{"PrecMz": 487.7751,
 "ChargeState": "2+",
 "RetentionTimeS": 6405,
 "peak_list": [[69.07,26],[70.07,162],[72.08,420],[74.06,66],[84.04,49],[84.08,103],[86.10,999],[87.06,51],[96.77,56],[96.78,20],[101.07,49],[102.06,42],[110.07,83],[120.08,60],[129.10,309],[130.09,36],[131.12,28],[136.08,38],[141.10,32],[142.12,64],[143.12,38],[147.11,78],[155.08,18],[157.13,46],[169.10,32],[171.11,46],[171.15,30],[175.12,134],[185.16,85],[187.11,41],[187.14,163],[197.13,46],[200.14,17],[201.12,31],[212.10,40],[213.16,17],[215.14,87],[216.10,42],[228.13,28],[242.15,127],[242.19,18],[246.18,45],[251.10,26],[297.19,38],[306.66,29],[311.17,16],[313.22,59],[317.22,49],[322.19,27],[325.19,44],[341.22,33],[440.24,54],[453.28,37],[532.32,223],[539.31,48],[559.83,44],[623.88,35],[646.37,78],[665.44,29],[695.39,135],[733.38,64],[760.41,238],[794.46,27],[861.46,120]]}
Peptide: ITNNPIFR, probability 99%
PTMs: none | Elemental formula: C44H71N13O12 | Error: +1.2 ppm | Explained intensity: 48% | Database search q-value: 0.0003
Peak identities:
y1: 175.12
y2: 322.19
y4: 532.32
y5: 646.37
y6: 760.41
y7: 861.46
b2: 215.14
b2-H2O: 197.13
b3-H2O: 311.17
a2: 187.14
int NP: 212.10
int TN: 216.10
int NPI: 325.19
imm. P: 70.07
imm. T: 74.06
imm. L/I: 86.10
imm. N: 87.06
imm. F: 120.08

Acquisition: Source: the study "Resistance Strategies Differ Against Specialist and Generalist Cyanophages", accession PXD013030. Sample conditions: organism: Synechococcus; treatment: cyanophage infection. Cleavage enzyme: trypsin. Spectra were recorded on Q Exactive using HCD fragmentation.